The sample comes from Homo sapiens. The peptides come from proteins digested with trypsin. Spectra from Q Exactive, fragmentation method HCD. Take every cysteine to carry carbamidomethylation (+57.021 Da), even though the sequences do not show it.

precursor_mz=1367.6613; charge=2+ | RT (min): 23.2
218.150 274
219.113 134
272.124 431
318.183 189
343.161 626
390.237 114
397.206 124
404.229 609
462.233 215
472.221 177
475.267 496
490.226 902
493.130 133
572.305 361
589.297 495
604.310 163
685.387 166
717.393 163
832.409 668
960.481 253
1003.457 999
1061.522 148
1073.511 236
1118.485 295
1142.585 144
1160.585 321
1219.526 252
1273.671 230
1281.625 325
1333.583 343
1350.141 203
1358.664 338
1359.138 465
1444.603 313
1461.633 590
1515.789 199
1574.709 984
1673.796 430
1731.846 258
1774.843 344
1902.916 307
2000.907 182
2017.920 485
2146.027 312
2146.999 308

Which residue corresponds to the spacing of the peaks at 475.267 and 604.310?
Spacing 129.043 -> glutamate (E), residue mass 129.043.

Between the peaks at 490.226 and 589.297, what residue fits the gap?
The spacing of 99.071 matches valine (V), whose residue mass is 99.068.

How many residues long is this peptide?
Residue count: 25.

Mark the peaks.
mz,ion
218.150,y2
219.113,internal AF
272.124,b3
318.183,internal VAF
343.161,b4
404.229,y3
462.233,a5
472.221,b5-H2O
475.267,y4
490.226,b5
589.297,b6
604.310,y5
717.393,b7
832.409,b8
960.481,b9
1003.457,y9
1061.522,b10
1073.511,y19++
1118.485,y10
1142.585,b11-H2O
1160.585,b11
1219.526,y11
1273.671,b12
1281.625,y23++
1333.583,y12
1358.664,prec-H2O++
1359.138,prec-NH3++
1444.603,y13-NH3
1461.633,y13
1515.789,b14
1574.709,y14
1673.796,y15
1731.846,b16
1774.843,y16
1902.916,b18
2000.907,y18-NH3
2017.920,y18
2146.027,y19

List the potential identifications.
GDVAFVKDQTVIQNTDGNNNEAWAK [99%]

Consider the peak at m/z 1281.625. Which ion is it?
Assignment for m/z 1281.625: y23++, i.e. the last 23 residues (VAFVKDQTVIQNTDGNNNEAWAK), charge 2+.

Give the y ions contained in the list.
y2, y3, y4, y5, y9, y10, y11, y12, y13, y14, y15, y16, y18, y19 and y23.